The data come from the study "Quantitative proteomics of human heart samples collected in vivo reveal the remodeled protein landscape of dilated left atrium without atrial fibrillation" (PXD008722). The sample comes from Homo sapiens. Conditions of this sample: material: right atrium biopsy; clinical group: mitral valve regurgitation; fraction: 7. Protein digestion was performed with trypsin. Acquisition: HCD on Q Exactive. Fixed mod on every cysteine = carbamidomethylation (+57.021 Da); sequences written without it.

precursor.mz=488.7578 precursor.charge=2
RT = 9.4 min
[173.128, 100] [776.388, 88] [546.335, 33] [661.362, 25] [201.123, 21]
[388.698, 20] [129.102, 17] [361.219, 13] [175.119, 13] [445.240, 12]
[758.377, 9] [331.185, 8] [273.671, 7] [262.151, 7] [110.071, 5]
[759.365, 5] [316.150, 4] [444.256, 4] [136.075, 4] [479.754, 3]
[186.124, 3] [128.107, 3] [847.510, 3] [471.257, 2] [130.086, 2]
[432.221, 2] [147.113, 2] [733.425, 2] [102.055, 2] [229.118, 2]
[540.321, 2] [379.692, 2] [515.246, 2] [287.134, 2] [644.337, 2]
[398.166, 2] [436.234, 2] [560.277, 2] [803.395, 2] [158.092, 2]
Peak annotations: 175.12 y1, 262.15 y2, 361.22 y3, 546.34 y5, 273.67 y5++, 661.36 y6, 331.19 y6++, 776.39 y7, 388.70 y7++, 445.24 y8++, 201.12 b2, 316.15 b3, 158.09 y1-NH3, 644.34 y6-NH3, 758.38 y7-H2O, 759.37 y7-NH3, 379.69 y7-H2O++, 436.23 y8-H2O++, 173.13 a2, 479.75 parent-H2O++, 186.12 int GK, 229.12 int LD
Putative peptide: SLDDGKVSR
Match probability: 0.99
PTMs: none
Elemental formula: C39H69N13O16
Calculated monoisotopic mass: 975.4985 Da
Matched intensity: 86%
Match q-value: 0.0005
Species: Homo sapiens
Neutral mass: 975.501 Da
Stretches of unproven order: G5-K6